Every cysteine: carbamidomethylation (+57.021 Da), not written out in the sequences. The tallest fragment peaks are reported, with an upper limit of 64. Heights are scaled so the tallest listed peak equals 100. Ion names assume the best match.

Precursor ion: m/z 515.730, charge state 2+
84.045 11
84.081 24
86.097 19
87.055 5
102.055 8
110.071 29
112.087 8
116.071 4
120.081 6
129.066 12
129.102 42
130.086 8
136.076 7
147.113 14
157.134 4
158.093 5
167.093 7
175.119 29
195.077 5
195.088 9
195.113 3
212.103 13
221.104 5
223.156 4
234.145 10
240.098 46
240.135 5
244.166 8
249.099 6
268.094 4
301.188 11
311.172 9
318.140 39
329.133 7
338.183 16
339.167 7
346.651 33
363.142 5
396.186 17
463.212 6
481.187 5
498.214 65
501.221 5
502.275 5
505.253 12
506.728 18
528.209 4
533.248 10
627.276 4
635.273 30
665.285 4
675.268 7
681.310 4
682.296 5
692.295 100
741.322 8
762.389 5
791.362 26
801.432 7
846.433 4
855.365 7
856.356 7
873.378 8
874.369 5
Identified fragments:
a1 84.045
imm H 110.071
imm R-NH3 112.087
imm Y 136.076
y1-NH3 158.093
int. GH-CO 167.093
y1 175.119
int. GH 195.088
a2 212.103
b2 240.098
a3 311.172
y4(2+) 318.140
y2 338.183
b3 339.167
y5(2+) 346.651
b4 396.186
y3-NH3 481.187
y3 498.214
a5 505.253
parent-H2O(2+) 506.728
b5 533.248
y4 635.273
b6-H2O 675.268
y5 692.295
y6 791.362
Sequence: [Gln->pyro-Glu]-QQVGHCYR - 0.99
Calculated mass: 1029.4450 Da
Intensity explained: 64%

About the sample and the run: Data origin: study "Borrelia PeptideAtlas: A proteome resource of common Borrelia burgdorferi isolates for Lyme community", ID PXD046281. The analysed material came from Borreliella burgdorferi. The sample: run type: fraction series; strain: B31-5A4; extract: total proteome, high pH reversed-phase fractionation; fraction: fraction 10.